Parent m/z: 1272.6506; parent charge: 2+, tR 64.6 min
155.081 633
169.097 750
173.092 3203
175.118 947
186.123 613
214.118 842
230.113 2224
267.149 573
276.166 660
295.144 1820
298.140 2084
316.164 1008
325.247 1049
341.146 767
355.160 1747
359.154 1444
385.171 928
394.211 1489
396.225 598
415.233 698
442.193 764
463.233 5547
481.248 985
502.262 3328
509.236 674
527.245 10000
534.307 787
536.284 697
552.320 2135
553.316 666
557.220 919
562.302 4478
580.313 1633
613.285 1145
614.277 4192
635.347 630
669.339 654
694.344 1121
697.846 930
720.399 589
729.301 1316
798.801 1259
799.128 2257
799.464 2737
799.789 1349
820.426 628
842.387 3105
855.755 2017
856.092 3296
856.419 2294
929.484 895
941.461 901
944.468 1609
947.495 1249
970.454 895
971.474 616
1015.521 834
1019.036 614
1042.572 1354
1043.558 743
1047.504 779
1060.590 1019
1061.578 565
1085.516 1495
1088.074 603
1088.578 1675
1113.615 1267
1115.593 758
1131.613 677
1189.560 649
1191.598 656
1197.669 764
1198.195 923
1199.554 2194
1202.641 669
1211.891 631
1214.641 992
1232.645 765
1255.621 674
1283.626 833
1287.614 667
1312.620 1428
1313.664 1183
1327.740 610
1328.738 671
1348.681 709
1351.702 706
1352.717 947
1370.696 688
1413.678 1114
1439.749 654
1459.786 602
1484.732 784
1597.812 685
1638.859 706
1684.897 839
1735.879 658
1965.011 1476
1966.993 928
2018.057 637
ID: FFVSVPGNVLATLNGSVLDSPAEGPG
Conf.: 99%
Competing matches: none in contention
Molecular formula: C115H178N28O37 | Calculated mass: 2543.2908 Da | Precursor mass error: -1.6 ppm | Source protein: C-Jun-amino-terminal kinase-interacting protein 3 (MAPK8IP3, Q9UPT6) | Location: 1241-1266 | Order not shown by the fragments: P6-V9, G15-S16, P21-A22, P25-G26
Assigned peaks: 527.245 (y6) | 463.233 (b4-H2O) | 562.302 (b5-H2O) | 614.277 (y7) | 173.092 (y2) | 842.387 (y9) | 230.113 (y3) | 1199.554 (y13) | 552.320 (a5) | 298.140 (PAE internal) | 295.144 (b2) | 355.160 (PAEG internal) | 580.313 (b5) | 1085.516 (y12) | 394.211 (b3) | 1965.011 (y21) | 359.154 (y4) | 1312.620 (y14) | 1042.572 (b10-H2O) | 729.301 (y8) | 1113.615 (b11-H2O) | 947.495 (b9) | 1413.678 (y15) | 1060.590 (b10) | 1214.641 (b12-H2O) | 481.248 (b4) | 385.171 (SPAE internal) | 941.461 (y10) | 929.484 (b9-H2O) | 214.118 (NV internal) | 1684.897 (b17-H2O) | 1484.732 (y16) | 341.146 (y4-H2O) | 1232.645 (b12) | 169.097 (PA internal) | 1043.558 (b10-NH3) | 1597.812 (y17) | 1131.613 (b11) | 509.236 (y6-H2O) | 1328.738 (b13-NH3) | 2018.057 (b20) | 155.081 (y2-H2O) | 186.123 (NV-CO internal) | 1327.740 (b13-H2O) | 1459.786 (b14) | 267.149 (a2)

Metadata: Sample species: Homo sapiens. Frag. method: HCD.